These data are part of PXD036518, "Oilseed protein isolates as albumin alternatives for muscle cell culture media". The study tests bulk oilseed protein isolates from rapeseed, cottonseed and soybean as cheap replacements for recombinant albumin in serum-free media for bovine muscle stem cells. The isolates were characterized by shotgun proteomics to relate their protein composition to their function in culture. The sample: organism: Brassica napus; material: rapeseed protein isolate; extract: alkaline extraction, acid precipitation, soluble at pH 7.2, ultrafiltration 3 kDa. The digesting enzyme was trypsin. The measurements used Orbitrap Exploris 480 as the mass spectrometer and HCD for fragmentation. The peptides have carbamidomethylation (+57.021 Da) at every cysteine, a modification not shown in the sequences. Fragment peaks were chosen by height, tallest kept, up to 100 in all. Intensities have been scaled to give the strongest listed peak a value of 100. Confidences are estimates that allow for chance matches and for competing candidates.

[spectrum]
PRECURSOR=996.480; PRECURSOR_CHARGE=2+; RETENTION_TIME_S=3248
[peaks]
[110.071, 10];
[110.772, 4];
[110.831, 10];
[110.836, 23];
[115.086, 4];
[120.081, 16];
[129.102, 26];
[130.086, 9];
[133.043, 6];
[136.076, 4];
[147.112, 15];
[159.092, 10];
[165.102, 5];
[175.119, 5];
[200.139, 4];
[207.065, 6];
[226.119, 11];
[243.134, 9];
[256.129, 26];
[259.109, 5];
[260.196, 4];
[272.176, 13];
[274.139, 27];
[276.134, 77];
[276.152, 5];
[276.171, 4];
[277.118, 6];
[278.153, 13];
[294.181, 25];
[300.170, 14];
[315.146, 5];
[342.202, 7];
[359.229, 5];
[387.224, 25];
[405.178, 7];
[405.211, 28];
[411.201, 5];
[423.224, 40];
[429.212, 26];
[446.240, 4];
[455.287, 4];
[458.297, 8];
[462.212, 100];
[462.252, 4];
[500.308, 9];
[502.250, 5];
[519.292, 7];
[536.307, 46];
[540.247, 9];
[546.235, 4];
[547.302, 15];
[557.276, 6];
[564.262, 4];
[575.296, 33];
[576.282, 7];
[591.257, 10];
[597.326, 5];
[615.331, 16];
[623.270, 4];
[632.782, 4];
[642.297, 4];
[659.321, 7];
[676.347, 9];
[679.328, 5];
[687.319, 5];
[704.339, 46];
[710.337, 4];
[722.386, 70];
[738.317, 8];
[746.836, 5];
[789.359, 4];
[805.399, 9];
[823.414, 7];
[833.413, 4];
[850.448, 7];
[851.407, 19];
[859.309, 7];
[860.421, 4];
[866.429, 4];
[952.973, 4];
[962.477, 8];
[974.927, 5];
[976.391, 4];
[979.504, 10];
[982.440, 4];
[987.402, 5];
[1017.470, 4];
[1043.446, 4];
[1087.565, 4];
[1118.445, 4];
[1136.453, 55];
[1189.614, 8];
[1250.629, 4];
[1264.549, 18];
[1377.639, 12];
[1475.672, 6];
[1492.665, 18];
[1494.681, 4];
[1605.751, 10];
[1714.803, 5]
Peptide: SSVLIDIKPWDDETDMK
Match probability: 0.70
Could also be: SSVLLDIKPWDDETDMK (confidence 0.30)
Neutral mass: 1990.945 Da
Annotated peaks, assuming the first:
1136.453	y9
274.139	b3
256.129	b3-H2O
129.102	y1-H2O
387.224	b4
851.407	y14-NH3^2
1492.665	y12
1264.549	y10
615.331	b6
147.112	y1
278.153	y2
1377.639	y11
1605.751	y13
159.092	imm. W
676.347	b12-H2O^2
500.308	b5
130.086	y1-NH3
738.317	y12-NH3^2
342.202	internal LID
597.326	b6-H2O
1714.803	b15
359.229	a4
746.836	y12^2
623.270	y5
455.287	internal LIDI
632.782	y10^2
952.973	y16^2
1118.445	y9-H2O